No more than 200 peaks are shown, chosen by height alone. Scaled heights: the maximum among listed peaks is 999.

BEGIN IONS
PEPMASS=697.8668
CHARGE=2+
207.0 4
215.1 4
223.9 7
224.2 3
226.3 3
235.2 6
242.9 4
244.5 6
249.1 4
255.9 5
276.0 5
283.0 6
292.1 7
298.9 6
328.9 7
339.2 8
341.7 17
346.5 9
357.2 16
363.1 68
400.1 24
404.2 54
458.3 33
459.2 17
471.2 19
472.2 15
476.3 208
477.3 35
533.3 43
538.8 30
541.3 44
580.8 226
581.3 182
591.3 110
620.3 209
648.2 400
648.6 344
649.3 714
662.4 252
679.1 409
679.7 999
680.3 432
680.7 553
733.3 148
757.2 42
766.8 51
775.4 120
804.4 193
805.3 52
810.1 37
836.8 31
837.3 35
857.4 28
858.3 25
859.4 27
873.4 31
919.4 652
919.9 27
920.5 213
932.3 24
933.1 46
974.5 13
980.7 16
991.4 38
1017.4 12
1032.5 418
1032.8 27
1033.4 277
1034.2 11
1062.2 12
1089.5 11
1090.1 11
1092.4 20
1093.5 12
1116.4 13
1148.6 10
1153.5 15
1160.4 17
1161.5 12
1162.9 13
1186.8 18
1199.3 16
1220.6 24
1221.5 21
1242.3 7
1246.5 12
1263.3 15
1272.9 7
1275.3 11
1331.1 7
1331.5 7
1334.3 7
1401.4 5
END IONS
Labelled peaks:
363.1 → b(3)
404.2 → y(3)
458.3 → b(4)-H2O
476.3 → b(4)
477.3 → b(4) 13C
533.3 → y(4)
580.8 → y(10)²⁺
591.3 → b(5)
620.3 → y(5)
662.4 → b(6)
733.3 → y(6)
775.4 → b(7)
804.4 → y(7)
805.3 → y(7) 13C
919.4 → y(8)
991.4 → b(9)
1032.5 → y(9)
1092.4 → b(10)
1093.5 → b(10) 13C
1220.6 → b(11)
1221.5 → b(11) 13C
Proposed peptide: AYKIDALSETQR
Estimated probability: 0.99
PTMs: none
Intensity explained: 35%
Cleavages seen: 10 of 11
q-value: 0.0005
Organism: Saccharomyces cerevisiae
Measured neutral mass: 1393.719 Da

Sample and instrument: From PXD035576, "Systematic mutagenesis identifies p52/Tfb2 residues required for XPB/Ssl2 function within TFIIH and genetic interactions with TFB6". Species sampled: Saccharomyces cerevisiae. Experimental condition: material: Rad3-protein A immunoprecipitate (TFIIH) from whole-cell extract; medium: CSM minus leucine; extract: IgG pull-down, TEV elution, trypsin digest. Proteins were digested with trypsin. MS used: Orbitrap Eclipse. Expect fragment mass errors of up to 0.5 m/z.